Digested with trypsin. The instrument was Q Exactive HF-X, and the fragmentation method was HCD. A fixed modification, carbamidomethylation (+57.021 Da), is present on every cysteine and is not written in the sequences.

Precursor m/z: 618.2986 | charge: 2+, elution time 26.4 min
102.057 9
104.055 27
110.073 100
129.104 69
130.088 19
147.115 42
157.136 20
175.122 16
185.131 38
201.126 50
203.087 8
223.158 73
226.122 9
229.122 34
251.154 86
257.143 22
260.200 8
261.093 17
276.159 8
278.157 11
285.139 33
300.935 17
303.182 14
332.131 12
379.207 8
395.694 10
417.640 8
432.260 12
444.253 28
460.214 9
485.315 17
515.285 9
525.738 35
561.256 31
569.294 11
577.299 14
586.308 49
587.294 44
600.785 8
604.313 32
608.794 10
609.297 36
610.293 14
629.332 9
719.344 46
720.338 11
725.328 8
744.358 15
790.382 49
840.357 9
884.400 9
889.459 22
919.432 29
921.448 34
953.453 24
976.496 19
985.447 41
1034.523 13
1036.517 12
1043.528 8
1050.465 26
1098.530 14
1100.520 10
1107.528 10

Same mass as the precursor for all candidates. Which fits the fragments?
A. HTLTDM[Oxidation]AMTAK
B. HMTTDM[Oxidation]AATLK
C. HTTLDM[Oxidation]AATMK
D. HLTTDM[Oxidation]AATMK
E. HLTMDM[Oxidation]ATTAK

HLTTDM[Oxidation]AATMK, candidate D. The matched b and y ions number 3 for A, 3 for B, 4 for C, 7 for D and 5 for E.

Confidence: almost certain
What each peak is:
104.06 M immonium
110.07 H immonium
129.10 y1-18
130.09 y1-17
147.12 y1
223.16 a2
251.15 b2
278.16 y2
379.21 y3
609.30 parent-18(2+)
884.40 y8
921.45 y9-64
985.45 y9
1098.53 y10
Likely co-fragmented peptide: KMSEM[Oxidation]QPQLK (2+, m/z 618.32): y2 260.20, y4 485.32, y7 889.46, y8 976.50, y9 1107.53